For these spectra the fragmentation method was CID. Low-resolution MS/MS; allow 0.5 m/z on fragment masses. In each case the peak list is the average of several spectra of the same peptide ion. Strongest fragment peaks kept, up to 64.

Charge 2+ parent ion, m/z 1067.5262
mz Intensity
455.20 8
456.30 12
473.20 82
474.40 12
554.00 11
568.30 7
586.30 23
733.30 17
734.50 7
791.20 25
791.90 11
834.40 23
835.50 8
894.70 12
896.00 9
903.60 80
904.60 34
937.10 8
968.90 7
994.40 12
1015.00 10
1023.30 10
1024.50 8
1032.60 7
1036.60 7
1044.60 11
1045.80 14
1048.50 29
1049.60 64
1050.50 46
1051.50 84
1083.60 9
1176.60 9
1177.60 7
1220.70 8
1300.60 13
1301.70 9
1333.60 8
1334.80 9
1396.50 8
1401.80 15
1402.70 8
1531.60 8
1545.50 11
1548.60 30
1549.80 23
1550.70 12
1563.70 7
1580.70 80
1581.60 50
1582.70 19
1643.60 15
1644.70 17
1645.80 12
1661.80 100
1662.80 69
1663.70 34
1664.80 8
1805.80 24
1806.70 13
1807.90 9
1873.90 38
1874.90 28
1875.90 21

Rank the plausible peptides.
  AKEPQPSGYDNLTFLPDNK | 99%

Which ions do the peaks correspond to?
455.20 y4-H2O | 473.20 y4 | 474.40 y4 isotope | 568.30 y5-H2O | 586.30 y5 | 733.30 y6 | 791.20 y14++ | 834.40 y7 | 835.50 y7 isotope | 903.60 y16++ | 994.40 b18++ | 1044.60 y9-NH3 | 1176.60 y10 | 1177.60 y10 isotope | 1300.60 b12 | 1301.70 b12 isotope | 1396.50 y12 | 1531.60 b14-NH3 | 1548.60 b14 | 1563.70 y14-NH3 | 1580.70 y14 | 1581.60 y14 isotope | 1644.70 b15-NH3 | 1645.80 b15-NH3 isotope | 1661.80 b15 | 1662.80 b15 isotope | 1805.80 y16 | 1806.70 y16 isotope | 1873.90 b17 | 1874.90 b17 isotope

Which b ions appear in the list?
b12, b14, b15, b17 and b18.